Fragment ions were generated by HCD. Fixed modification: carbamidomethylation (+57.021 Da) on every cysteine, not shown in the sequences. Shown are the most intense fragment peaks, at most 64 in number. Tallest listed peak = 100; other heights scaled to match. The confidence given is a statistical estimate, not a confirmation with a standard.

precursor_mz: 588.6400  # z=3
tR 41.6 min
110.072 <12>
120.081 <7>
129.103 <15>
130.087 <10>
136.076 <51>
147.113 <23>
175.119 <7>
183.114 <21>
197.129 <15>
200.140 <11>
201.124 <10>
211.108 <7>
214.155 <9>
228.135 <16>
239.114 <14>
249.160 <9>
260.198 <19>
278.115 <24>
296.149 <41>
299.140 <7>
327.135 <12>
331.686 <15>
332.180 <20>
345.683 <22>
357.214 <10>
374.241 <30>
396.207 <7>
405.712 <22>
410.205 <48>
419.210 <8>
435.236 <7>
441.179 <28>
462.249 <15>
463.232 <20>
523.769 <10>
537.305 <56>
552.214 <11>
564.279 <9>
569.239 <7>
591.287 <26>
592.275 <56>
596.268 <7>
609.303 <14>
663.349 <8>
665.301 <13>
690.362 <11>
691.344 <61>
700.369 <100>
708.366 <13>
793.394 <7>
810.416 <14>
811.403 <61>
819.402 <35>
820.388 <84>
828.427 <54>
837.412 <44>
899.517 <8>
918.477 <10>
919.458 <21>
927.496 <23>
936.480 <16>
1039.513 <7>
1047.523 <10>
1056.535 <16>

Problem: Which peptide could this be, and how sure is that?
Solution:
* QLTHEVEVQYYNIK | firm, 99%

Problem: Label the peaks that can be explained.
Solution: 147.113 y1 +K | 260.198 y2 +I | 374.241 y3 +N | 537.305 y4 +Y | 700.369 y5 +Y | 828.427 y6 +Q | 927.496 y7 +V | 1056.535 y8 +E | 609.303 b5 | 708.366 b6 +V | 837.412 b7 +E | 419.210 b7²⁺ | 936.480 b8 +V | 129.103 y1-H2O | 130.087 y1-NH3 | 357.214 y3-NH3 | 811.403 y6-NH3 | 1039.513 y8-NH3 | 462.249 b4-H2O | 463.232 b4-NH3 | 591.287 b5-H2O | 592.275 b5-NH3 | 296.149 b5-H2O²⁺ | 690.362 b6-H2O | 691.344 b6-NH3 | 345.683 b6-H2O²⁺ | 819.402 b7-H2O | 820.388 b7-NH3 | 410.205 b7-H2O²⁺ | 918.477 b8-H2O | 919.458 b8-NH3 | 1047.523 b9-NH3 | 523.769 b9-H2O²⁺ | 214.155 a2 | 200.140 int VQ-CO | 228.135 int VQ | 239.114 int TH | 278.115 int YN | 299.140 int YY-CO | 327.135 int YY | 441.179 int YYN | 569.239 int QYYN | 110.072 immonium H | 136.076 immonium Y